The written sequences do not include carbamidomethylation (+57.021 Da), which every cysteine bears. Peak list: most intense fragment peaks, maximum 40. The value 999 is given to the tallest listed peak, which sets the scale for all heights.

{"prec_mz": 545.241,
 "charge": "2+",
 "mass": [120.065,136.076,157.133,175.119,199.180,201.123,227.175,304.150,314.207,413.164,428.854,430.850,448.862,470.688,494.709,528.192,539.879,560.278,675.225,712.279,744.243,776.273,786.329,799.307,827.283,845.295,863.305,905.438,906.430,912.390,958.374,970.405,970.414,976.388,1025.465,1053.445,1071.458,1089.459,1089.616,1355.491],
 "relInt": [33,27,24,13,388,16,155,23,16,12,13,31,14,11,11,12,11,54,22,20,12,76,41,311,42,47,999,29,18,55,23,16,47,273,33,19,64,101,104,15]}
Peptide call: ILSTM[Oxidation]DSPST with a sodium ion in place of a proton (+21.982 Da) (unlocalised)
Confidence in the match: 90%
Next best: -
Taxon: Homo sapiens
Neutral mass: 1088.467 Da
Fragment ions: 120.065 [y1], 199.180 [a2], 201.123 [internal LS], 227.175 [b2], 304.150 [y3], 314.207 [b3], 528.192 [y5], 675.225 [y6], 712.279 [y7-CH4SO], 776.273 [y7], 786.329 [b7], 799.307 [y8-CH4SO], 845.295 [y8-H2O], 863.305 [y8], 912.390 [y9-CH4SO], 958.374 [y9-H2O], 970.414 [b9], 976.388 [y9]

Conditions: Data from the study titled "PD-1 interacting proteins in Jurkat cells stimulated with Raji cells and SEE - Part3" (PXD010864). Organism: Homo sapiens. Affinity purification-mass spectrometry of Twin-Strep-tagged PD-1 expressed in Jurkat T cells to define the PD-1 interactome after contact with Raji B cells, with or without PD-L1 and the superantigen SEE. Cells were lysed before or 2 and 5 min after contact, with untagged PD-1 Jurkat cells as specificity controls, in three biological replicates. The runs here are peak lists from data-dependent runs used for spectral library building. Recorded for this sample: strain: Jurkat T cells with Raji B cells; material: cell lysate; extract: Strep-Tactin affinity purification of PD-1 complexes. enzyme=trypsin. What were the spectra measured on? Orbitrap Fusion Lumos. Charge deconvolution was applied to those fragments whose charge was readable.